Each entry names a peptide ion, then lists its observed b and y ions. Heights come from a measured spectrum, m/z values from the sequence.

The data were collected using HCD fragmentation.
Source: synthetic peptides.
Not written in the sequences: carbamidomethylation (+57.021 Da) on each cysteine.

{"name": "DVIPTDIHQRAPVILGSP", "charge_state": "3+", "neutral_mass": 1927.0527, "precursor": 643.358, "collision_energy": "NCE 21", "mz": [116.071,203.103,215.103,260.124,328.187,373.208,623.831,721.891,778.433,800.944,834.975,857.486,863.486,907.020], "intensity": [35,6,28,3,20,1,1,5,7,100,12,22,16,51], "ann": ["y1","y2","b2","y3","b3","y4","b11 2+","b13 2+","b14 2+","y15 2+","b15 2+","y16 2+","b16 2+","y17 2+"]}

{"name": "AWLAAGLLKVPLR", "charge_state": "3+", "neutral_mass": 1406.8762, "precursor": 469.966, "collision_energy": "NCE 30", "mz": [175.119,258.124,363.255,371.208,385.256,419.797,448.308,483.827,484.324,519.345,575.887,612.419,668.927,725.503,838.587,895.609,966.646,1037.683], "intensity": [9,43,3,4,21,3,12,29,34,56,100,30,4,25,3,8,8,2], "ann": ["y1","b2","y6 2+","b3","y3","y7 2+","y8 2+","y9 2+","y4","y10 2+","y11 2+","y5","y12 2+","y6","y7","y8","y9","y10"]}

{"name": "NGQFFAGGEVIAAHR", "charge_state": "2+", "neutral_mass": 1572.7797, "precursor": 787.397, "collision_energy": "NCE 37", "mz": [172.072,175.119,300.130,312.178,383.215,447.199,454.252,455.249,490.767,567.336,666.405,795.447,852.469,909.490,980.527,1127.596,1274.664], "intensity": [15,29,67,12,11,14,25,2,1,18,21,8,21,94,100,80,47], "ann": ["b2","y1","b3","y2","y3","b4","y4","y9 2+","y10 2+","y5","y6","y7","y8","y9","y10","y11","y12"]}

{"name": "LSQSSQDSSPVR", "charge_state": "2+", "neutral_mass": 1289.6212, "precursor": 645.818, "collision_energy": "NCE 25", "mz": [175.119,201.123,274.187,329.182,371.240,394.698,416.214,438.215,458.272,481.731,503.246,545.304,545.760,589.276,631.305,660.331,746.332,788.390,833.364,875.422,920.396,962.454,1090.512,1116.517,1177.544], "intensity": [12,15,2,14,39,2,19,2,24,2,6,30,88,51,8,42,9,37,4,56,5,100,17,3,10], "ann": ["y1","b2","y2","b3","y3","y7 2+","b4","y8 2+","y4","y9 2+","b5","y5","y10 2+","y11 2+","b6","y6","b7","y7","b8","y8","b9","y9","y10","b11","y11"]}

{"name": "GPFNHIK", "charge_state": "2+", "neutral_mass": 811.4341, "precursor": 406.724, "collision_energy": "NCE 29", "mz": [147.113,155.081,260.197,302.150,329.687,378.214,397.256,511.299,553.252,658.367,666.336,755.420], "intensity": [51,74,25,5,3,66,30,37,20,100,10,2], "ann": ["y1","b2","y2","b3","y5 2+","y6 2+","y3","y4","b5","y5","b6","y6"]}

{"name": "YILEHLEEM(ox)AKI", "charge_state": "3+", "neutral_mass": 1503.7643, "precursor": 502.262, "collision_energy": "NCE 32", "mz": [132.102,260.197,277.155,331.234,478.269,493.752,558.274,607.312,614.816,671.358,736.355,849.439,986.498,1115.540], "intensity": [22,32,25,11,11,93,40,11,100,36,39,42,22,9], "ann": ["y1","y2","b2","y3","y4","y8 2+","y9 2+","y5","y10 2+","y11 2+","y6","y7","y8","y9"]}

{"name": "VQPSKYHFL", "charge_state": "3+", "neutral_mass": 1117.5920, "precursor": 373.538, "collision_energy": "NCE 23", "mz": [132.102,228.134,279.170,397.713,416.229,446.240,579.293,707.388,794.420], "intensity": [8,17,10,2,3,100,4,5,13], "ann": ["y1","b2","y2","y6 2+","y3","y7 2+","y4","y5","y6"]}

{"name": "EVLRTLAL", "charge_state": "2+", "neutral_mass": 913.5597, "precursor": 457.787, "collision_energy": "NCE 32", "mz": [132.102,203.139,229.118,498.303,573.372,599.351,686.456,712.435,783.472,785.524], "intensity": [100,48,9,6,30,18,93,32,42,8], "ann": ["y1","y2","b2","b4","y5","b5","y6","b6","b7","y7"]}

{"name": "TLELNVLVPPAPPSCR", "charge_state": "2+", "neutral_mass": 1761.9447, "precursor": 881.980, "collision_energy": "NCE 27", "mz": [215.139,344.182,441.219,457.266,571.309,616.287,670.377,783.461,784.377,881.430,980.498,1093.582,1192.651,1306.694], "intensity": [1,3,2,1,2,7,7,5,1,100,9,9,1,2], "ann": ["b2","b3","y8 2+","b4","b5","y5","b6","b7","y7","y8","y9","y10","y11","y12"]}

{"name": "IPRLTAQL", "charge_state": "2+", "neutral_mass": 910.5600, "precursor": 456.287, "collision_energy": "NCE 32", "mz": [132.102,211.144,260.160,291.192,326.711,367.245,480.329,581.377,652.414,780.473], "intensity": [44,3,12,4,2,3,56,100,90,50], "ann": ["y1","b2","y2","b5 2+","b6 2+","b3","b4","b5","b6","b7"]}

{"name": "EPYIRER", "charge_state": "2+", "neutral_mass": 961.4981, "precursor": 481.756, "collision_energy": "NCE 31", "mz": [175.119,304.162,368.709,417.235,460.263,573.347,659.351,736.410,788.394], "intensity": [12,4,4,100,1,2,2,2,5], "ann": ["y1","y2","y5 2+","y6 2+","y3","y4","b5","y5","b6"]}

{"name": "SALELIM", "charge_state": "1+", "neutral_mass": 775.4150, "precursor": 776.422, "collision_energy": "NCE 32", "mz": [150.058,159.076,263.142,272.160,401.203,514.287,627.371], "intensity": [3,11,8,50,100,50,4], "ann": ["y1","b2","y2","b3","b4","b5","b6"]}

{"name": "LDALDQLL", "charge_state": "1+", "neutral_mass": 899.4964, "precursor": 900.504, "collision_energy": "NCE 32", "mz": [132.102,229.118,245.186,300.155,373.245,413.239,528.266,656.325,769.409,787.420], "intensity": [8,41,6,100,4,17,22,29,11,2], "ann": ["y1","b2","y2","b3","y3","b4","b5","b6","b7","y7"]}

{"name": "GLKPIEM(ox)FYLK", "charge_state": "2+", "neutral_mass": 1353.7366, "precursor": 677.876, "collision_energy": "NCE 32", "mz": [147.113,171.113,260.197,299.208,393.215,396.261,528.775,570.329,592.823,717.364,785.423,846.407,932.491,959.491,1056.543,1095.554,1184.638,1208.638], "intensity": [13,3,8,3,1,3,12,6,23,6,2,12,3,7,100,2,2,1], "ann": ["y1","b2","y2","b3","b7 2+","b4","y8 2+","y4","y9 2+","y5","b7","y6","b8","y7","y8","b9","y9","b10"]}